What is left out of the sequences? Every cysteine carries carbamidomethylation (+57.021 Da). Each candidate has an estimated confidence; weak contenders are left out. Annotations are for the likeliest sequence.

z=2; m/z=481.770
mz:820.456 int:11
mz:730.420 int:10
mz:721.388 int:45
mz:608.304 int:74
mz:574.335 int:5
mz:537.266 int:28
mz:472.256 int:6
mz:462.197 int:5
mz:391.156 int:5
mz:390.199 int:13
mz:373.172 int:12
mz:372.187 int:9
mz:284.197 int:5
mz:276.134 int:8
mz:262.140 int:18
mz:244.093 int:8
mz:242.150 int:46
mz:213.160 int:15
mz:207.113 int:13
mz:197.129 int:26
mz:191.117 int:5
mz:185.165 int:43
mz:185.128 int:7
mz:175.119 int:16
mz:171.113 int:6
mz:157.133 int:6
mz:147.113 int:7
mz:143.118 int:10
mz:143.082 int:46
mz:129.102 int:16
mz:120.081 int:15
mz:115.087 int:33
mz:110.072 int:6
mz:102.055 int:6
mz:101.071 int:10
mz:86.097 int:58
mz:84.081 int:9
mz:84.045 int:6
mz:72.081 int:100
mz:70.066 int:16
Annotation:
m/z 72.081: Imm-V
m/z 84.045: Imm-Q-NH3
m/z 84.081: Imm-K-NH3
m/z 86.097: Imm-L/I
m/z 101.071: Imm-Q
m/z 115.087: a2
m/z 120.081: Imm-F
m/z 129.102: y1-H2O
m/z 143.082: b2
m/z 143.118: int AV-CO
m/z 147.113: y1
m/z 157.133: int IA-CO
m/z 171.113: int AV
m/z 185.128: int IA
m/z 185.165: int VI-CO
m/z 213.160: int VI
m/z 242.150: b3
m/z 244.093: int QD
m/z 262.140: y2
m/z 276.134: int FQ
m/z 284.197: int AVI
m/z 372.187: y3-H2O
m/z 373.172: y3-NH3
m/z 390.199: y3
m/z 462.197: int AFQD
m/z 537.266: y4
m/z 608.304: y5
m/z 721.388: y6
m/z 820.456: y7
Likeliest peptide: AAVIAFQDK
Match probability: 0.99
Mods: none | Elemental formula: C44H71N11O13 | Calculated monoisotopic mass: 961.5233 Da | Share of listed intensity explained: 85% | Cleavages seen: 7 of 8 | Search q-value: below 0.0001 | Source protein: Transglycosylase SLT domain-containing protein (FRAAL0495, Q0RTD1) | Position in protein: 91-99 | Species: Frankia alni | Precursor neutral mass: 961.525 Da | Stretches of unproven order: none

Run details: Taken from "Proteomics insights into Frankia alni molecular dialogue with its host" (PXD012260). The sample under study is from Frankia alni ACN14a. The sample: strain: ACN14a. The peptides come from proteins digested with trypsin. Measured on Q Exactive.